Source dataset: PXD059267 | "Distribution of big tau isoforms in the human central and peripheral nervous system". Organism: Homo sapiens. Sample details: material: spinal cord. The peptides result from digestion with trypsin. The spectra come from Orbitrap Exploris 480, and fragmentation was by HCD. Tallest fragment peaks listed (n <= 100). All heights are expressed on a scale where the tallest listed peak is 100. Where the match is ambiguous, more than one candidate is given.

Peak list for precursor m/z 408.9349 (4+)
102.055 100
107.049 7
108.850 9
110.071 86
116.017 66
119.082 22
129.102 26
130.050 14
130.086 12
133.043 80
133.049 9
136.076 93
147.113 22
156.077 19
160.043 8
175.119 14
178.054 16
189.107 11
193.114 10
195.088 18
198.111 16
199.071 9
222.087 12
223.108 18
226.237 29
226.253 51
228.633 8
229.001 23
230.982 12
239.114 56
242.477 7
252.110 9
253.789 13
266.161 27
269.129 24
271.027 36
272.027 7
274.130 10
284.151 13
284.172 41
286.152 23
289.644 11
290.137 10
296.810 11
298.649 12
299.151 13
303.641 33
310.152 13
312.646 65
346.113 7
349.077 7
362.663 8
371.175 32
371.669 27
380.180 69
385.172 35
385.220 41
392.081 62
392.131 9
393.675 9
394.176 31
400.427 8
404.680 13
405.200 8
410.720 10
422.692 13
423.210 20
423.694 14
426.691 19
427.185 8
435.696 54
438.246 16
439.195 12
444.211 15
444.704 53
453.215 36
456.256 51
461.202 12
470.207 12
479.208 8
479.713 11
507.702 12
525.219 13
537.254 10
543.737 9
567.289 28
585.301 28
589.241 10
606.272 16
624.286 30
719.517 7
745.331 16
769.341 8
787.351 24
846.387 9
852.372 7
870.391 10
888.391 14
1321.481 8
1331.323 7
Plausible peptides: {"ERHNSYTC[Carbamidomethyl]EATHK": 0.99}
PTMs: carbamidomethylation on C8 | Error: -0.3 ppm | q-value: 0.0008 | Observed mass: 1631.710 Da | Peptide ends: one end was not made by the enzyme | Order not shown by the fragments: E1-R2
Annotation:
- y1, 147.113
- y2, 284.172
- y3, 385.220
- y3++, 193.114
- y4, 456.256
- y4++, 228.633
- y5, 585.301
- y6, 745.331
- y7, 846.387
- y7++, 423.694
- b2, 286.152
- b3, 423.210
- b4, 537.254
- b4++, 269.129
- b5, 624.286
- b5++, 312.646
- b6, 787.351
- b6++, 394.176
- b7, 888.391
- b7++, 444.704
- b9++, 589.241
- y1-H2O, 129.102
- y1-NH3, 130.086
- y2-H2O, 266.161
- y4-H2O, 438.246
- y5-H2O, 567.289
- y5-H2O++, 284.151
- b3-H2O, 405.200
- b5-H2O, 606.272
- b5-H2O++, 303.641
- b6-H2O, 769.341
- b6-H2O++, 385.172
- b7-H2O, 870.391
- b7-H2O++, 435.696
- a1, 102.055
- parent-NH3++++, 404.680
- internal TH, 239.114
- internal HN, 252.110
- internal ATH, 310.152
- internal EATH, 439.195
- imm H, 110.071
- imm C(cam), 133.043
- imm Y, 136.076